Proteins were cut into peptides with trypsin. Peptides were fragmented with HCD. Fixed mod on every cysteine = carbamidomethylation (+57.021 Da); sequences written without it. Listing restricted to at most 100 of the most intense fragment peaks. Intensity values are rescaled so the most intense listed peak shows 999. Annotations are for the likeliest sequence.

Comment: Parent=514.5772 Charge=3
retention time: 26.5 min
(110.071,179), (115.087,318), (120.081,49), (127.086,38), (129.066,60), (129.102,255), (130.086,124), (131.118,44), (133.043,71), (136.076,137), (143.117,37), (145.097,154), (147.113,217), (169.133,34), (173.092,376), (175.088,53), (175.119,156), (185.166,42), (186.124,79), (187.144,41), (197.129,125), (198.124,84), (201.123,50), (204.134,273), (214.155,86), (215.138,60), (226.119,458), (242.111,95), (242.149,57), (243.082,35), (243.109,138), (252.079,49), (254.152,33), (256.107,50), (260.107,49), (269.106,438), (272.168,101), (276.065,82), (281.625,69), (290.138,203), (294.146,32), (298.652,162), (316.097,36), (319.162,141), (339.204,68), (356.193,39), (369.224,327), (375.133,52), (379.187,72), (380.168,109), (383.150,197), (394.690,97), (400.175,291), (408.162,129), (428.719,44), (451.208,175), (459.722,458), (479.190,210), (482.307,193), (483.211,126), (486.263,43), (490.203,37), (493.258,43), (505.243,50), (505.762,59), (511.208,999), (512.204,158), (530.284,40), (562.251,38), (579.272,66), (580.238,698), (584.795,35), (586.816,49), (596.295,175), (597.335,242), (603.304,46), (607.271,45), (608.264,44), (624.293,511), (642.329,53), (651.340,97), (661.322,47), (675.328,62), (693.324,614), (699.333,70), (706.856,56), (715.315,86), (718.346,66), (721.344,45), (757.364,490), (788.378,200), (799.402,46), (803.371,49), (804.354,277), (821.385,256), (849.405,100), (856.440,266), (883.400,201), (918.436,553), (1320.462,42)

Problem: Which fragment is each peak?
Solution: 147.113 is y1, 204.134 is y2, 319.162 is y3, 479.190 is y4, 580.238 is y5, 693.324 is y6, 821.385 is y7, 918.436 is y8, 459.722 is y8^2, 269.106 is b2, 383.150 is b3, 511.208 is b4, 256.107 is b4^2, 624.293 is b5, 721.344 is b6, 849.405 is b7, 129.102 is y1-H2O, 130.086 is y1-NH3, 186.124 is y2-H2O, 803.371 is y7-H2O, 804.354 is y7-NH3, 451.208 is y8-NH3^2, 607.271 is b5-NH3, 483.211 is a4, 596.295 is a5, 187.144 is internal IT-CO, 197.129 is internal IT-H2O, 198.124 is internal PQ-CO, 214.155 is internal QI-CO, 215.138 is internal IT, 226.119 is internal PQ, 242.149 is internal QI, 243.109 is internal NQ, 276.065 is internal CD, 339.204 is internal QIP, 356.193 is internal NQI, 380.168 is internal HNQ, 110.071 is immonium H, 133.043 is immonium C(cam)

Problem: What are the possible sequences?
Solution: MHNQIPQITCDGK
Confidence: secure, 99%
Competing matches: none found
Apparently also in the isolation window: TAVCDIPPR (2+, m/z 514.76): 173.092 is b2, 175.119 is y1, 369.224 is y3, 482.307 is y4, 597.335 is y5, 757.364 is y6, 856.440 is y7